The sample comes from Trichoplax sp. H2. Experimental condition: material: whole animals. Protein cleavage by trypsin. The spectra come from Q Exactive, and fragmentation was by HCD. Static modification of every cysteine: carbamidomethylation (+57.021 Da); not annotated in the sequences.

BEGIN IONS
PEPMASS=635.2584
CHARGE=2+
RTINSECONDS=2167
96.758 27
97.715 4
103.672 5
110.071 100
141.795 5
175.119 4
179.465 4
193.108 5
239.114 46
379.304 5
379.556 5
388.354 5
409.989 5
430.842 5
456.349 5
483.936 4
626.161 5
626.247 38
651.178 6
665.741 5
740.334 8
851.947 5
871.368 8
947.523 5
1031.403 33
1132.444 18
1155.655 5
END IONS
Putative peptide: HTCMSGSGYNR
Estimated confidence: secure
Elemental formula: C49H76N18O18S2
Monoisotopic mass: 1268.5026 Da
Precursor mass error: -0.3 ppm
Bonds covered: 5 of 10
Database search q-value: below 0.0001
Precursor neutral mass: 1268.502 Da
Peak annotations:
H immonium 110.07
y(1) 175.12
b(2) 239.11
parent-H2O²⁺ 626.25
y(7) 740.33
y(8) 871.37
y(9) 1031.40
y(10) 1132.44